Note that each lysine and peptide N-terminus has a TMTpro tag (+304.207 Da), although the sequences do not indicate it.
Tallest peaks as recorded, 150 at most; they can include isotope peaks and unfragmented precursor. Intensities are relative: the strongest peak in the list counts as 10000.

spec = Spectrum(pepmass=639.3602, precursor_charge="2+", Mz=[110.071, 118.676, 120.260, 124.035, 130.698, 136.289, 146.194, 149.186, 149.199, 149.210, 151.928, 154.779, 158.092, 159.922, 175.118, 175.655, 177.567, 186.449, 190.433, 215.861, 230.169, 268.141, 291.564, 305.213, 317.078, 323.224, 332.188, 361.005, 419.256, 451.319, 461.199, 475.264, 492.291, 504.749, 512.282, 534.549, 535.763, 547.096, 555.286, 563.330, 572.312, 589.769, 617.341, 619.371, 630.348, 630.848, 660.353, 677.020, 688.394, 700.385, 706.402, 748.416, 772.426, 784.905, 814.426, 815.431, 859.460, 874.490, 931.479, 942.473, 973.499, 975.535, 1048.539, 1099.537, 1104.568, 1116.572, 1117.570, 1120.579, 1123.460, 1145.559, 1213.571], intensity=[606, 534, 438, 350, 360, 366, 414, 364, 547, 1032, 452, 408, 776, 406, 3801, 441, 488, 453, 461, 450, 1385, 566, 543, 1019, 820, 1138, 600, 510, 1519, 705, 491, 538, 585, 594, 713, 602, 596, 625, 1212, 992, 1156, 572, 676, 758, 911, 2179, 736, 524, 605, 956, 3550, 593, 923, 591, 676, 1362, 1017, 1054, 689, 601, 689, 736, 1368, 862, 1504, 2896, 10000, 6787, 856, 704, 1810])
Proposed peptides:
  NSLSPATQR, probability 0.99
Formula: C47[13C]7H93N15[15N]2O18
Precursor mass error: -0.1 ppm
Explained intensity: 28%
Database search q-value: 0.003
From protein: Leiomodin-1 (Lmod1, Q8BVA4)
Location: 547-555
Precursor neutral mass: 1276.706 Da
Order not fixed by the main ion series: none
Peak annotations:
| m/z | ion |
|---|---|
| 158.092 | y1-NH3 |
| 175.118 | y1 |
| 305.213 | intact tag |
| 419.256 | b1 |
| 475.264 | y4 |
| 555.286 | y5-NH3 |
| 572.312 | y5 |
| 619.371 | b3 |
| 630.348 | parent-H2O^2+ |
| 630.848 | parent-NH3^2+ |
| 688.394 | b4-H2O |
| 706.402 | b4 |
| 772.426 | y7 |
| 859.460 | y8 |
| 874.490 | b6 |
| 975.535 | b7 |

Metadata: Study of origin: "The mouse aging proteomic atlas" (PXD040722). The sample was prepared from Mus musculus. Sample details: strain: C57BL/6J; genotype: wild type; mixed in run: ages 6, 15, 24 and 30 months. Digestion of the proteins employed trypsin. Instrument for these spectra: Orbitrap Fusion Lumos.